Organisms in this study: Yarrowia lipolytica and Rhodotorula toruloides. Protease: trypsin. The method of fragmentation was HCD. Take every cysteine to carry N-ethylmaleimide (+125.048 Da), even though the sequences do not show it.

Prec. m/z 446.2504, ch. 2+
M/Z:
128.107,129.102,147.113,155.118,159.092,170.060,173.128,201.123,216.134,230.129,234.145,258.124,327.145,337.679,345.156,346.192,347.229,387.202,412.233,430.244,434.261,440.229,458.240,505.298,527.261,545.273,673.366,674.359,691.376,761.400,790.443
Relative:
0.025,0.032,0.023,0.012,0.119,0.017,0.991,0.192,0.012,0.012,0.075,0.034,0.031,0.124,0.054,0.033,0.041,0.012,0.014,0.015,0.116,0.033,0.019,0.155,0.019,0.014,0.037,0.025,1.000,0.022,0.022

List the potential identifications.
TVWASLSK
Confidence: near certain

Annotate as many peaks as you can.
147.113 y1; 234.145 y2; 347.229 y3; 434.261 y4; 505.298 y5; 691.376 y6; 346.192 y6 2+; 790.443 y7; 201.123 b2; 387.202 b3; 458.240 b4; 545.273 b5; 129.102 y1-H2O; 216.134 y2-H2O; 673.366 y6-H2O; 337.679 y6-NH3 2+; 440.229 b4-H2O; 527.261 b5-H2O; 173.128 a2; 430.244 a4; 230.129 WA-CO internal; 258.124 WA internal; 327.145 WAS-H2O internal; 345.156 WAS internal; 159.092 immonium W

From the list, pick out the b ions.
b2, b3, b4 and b5.

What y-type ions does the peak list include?
y1, y2, y3, y4, y5, y6 and y7.

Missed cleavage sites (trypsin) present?
Zero missed sites.

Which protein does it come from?
Adenylate kinase (FGENESH: predicted gene_7.363, A0A0K3CHK1, Rhodotorula toruloides), residues 876 to 883; the same sequence is also encoded elsewhere (other genes: 1).